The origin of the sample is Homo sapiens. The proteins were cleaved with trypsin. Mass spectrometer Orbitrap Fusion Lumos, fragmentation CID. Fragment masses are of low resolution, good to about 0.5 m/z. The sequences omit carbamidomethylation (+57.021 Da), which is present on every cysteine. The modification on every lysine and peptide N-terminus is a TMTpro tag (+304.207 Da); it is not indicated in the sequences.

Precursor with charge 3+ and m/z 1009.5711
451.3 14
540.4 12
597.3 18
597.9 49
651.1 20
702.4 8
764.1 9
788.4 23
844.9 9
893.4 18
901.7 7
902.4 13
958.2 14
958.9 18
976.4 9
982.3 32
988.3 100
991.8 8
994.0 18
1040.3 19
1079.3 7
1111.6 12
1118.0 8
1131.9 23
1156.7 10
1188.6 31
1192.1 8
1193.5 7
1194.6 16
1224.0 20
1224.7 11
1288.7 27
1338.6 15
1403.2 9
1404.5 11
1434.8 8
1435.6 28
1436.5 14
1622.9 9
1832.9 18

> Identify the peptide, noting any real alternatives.
LNKDDPIGNINLAM[Oxidation]EIAEK
How sure: 0.99

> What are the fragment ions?
597.9	b_5²⁺
1188.6	b_16²⁺
1288.7	b_18²⁺
1131.9	b_15²⁺
788.4	b_9²⁺
1224.0	b_17²⁺
651.1	y_3
1040.3	y_6
994.0	b_13²⁺
958.9	b_12²⁺
893.4	y_5
1832.9	y_14
1194.6	b_5
1338.6	y_9
451.3	y_1
902.4	b_11²⁺
1111.6	y_7
540.4	b_4²⁺
1404.5	b_7
1224.7	y_8
844.9	b_10²⁺
1622.9	y_12
1434.8	y_10-NH3
1079.3	b_4

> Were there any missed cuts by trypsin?
After K3; 1 in total.